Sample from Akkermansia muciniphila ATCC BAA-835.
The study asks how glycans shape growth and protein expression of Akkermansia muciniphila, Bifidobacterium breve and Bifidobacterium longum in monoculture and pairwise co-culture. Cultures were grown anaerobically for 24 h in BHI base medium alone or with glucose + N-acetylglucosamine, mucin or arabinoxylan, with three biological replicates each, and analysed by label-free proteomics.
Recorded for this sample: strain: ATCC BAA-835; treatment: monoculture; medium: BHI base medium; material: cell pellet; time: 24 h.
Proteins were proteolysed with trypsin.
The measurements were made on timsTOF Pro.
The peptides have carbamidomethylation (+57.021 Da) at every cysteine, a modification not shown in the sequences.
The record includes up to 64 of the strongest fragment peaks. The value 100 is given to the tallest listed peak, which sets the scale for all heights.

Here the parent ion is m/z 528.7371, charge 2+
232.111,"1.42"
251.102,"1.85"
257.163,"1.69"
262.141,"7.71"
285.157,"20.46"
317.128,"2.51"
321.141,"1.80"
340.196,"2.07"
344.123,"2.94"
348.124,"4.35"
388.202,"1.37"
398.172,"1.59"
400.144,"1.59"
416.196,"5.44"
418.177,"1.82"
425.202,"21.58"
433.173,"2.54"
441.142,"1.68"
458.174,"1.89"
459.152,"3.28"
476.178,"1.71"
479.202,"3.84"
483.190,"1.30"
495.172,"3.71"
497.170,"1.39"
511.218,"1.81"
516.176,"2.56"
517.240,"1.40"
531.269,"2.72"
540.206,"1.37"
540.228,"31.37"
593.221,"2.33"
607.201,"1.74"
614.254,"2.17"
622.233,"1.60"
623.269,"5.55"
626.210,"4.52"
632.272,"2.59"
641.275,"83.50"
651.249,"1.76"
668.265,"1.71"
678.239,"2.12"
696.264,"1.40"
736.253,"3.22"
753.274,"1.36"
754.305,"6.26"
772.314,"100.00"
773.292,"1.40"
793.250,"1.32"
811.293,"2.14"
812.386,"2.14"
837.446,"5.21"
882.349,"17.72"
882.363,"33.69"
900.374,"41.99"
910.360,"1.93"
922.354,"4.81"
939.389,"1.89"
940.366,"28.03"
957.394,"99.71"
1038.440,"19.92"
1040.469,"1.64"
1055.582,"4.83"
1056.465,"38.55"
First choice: VGQMTDYDK 0.99
Formula: C44H69N11O17S
Mass error: +0.3 ppm
Share of listed intensity explained: 83%
Bonds covered: 8 of 8
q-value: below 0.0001
Protein match: DNA-directed RNA polymerase subunit alpha (rpoA, B2UL53)
Position in protein: 202-210
Organism: Akkermansia muciniphila
Order taken from the database: none
Labelled peaks: 257.163 a3, 262.141 y2, 285.157 b3, 317.128 int. GQM, 321.141 y5(2+), 348.124 int. MTD, 388.202 a4, 416.196 b4, 418.177 int. GQMT, 425.202 y3, 476.178 int. QMTD, 479.202 y8(2+), 495.172 int. TDYD, 517.240 b5, 540.228 y4, 614.254 b6-H2O, 623.269 y5-H2O, 632.272 b6, 641.275 y5, 754.305 y6-H2O, 772.314 y6, 882.363 y7-H2O, 900.374 y7, 910.360 b8, 939.389 y8-H2O, 940.366 y8-NH3, 957.394 y8, 1056.465 prec